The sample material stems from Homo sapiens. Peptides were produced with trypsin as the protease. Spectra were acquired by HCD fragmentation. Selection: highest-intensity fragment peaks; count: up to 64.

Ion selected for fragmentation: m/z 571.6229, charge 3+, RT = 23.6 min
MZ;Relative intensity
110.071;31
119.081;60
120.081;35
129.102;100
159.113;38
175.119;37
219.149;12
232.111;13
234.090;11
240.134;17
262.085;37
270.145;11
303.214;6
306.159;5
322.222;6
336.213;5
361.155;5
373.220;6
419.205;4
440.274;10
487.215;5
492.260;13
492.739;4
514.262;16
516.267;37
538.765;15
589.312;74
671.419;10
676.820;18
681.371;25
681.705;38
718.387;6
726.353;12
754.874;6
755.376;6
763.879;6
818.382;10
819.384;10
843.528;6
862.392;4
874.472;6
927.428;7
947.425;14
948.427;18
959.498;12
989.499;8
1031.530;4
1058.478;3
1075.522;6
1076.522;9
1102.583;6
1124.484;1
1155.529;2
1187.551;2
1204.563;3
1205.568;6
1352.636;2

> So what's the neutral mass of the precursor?
1711.847 Da, the result of (m/z minus 1.00728) times 3.

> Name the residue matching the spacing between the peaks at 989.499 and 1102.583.
The observed gap, 113.084, agrees with the residue mass of leucine or isoleucine (L/I), 113.084.

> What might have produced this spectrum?
1) SVETGHLDGVFMHKR (prob. 0.99)

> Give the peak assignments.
{"y1 +R": 175.119, "y2 +K": 303.214, "y3 +H": 440.274, "y5 +FM": 718.387, "y7 +GV": 874.472, "y8 +D": 989.499, "y9 +L": 1102.583, "y13^2": 763.879, "y13-H2O^2": 754.874, "a2": 159.113, "imm(H)": 110.071, "imm(F)": 120.081, "y13-H2O^2 isotope": 755.376}

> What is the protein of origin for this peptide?
TRAF2 and NCK-interacting protein kinase (TNIK, Q9UKE5), residues 1306 to 1320; it is shared, with other genes numbering 2.

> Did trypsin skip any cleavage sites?
missed=1; after K14.

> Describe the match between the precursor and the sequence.
m/z (calc) = 571.6228; error = +0.3 ppm.